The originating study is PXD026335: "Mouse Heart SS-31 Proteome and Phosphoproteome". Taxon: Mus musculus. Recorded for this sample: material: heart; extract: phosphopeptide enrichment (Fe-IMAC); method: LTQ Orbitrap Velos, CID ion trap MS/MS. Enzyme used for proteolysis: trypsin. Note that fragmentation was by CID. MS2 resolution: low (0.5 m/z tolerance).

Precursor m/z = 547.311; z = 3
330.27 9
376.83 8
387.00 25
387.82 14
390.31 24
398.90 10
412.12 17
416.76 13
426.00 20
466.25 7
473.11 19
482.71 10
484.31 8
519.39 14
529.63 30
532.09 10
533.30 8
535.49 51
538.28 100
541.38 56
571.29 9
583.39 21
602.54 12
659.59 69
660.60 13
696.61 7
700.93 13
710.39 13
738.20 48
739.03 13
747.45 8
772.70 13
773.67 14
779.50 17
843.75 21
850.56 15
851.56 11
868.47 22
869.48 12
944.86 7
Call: [Formyl]-HGC[Carbamidomethyl]TVLTALGTILKK (85%)
Monoisotopic mass: 1638.9127 Da | Backbone bonds with an ion: 9 of 14 | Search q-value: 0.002 | Source protein: Myoglobin (Mb, P04247) | Residues: 65-79 | Protein's organism: Mus musculus | Observed mass: 1638.911 Da
Peak annotations:
* 387.00 = y7 2+
* 390.31 = b7-H2O 2+
* 426.00 = b8-H2O 2+
* 466.25 = b4-H2O
* 473.11 = y9 2+
* 484.31 = b4
* 529.63 = y10 2+
* 541.38 = precursor-H2O 3+
* 583.39 = b5
* 602.54 = y5
* 659.59 = y6
* 660.60 = y6 isotope
* 696.61 = b6
* 738.20 = y14 2+
* 747.45 = b14 2+
* 772.70 = y7
* 779.50 = b7-H2O
* 843.75 = y8
* 850.56 = b8-H2O
* 868.47 = b8
* 869.48 = b8 isotope
* 944.86 = y9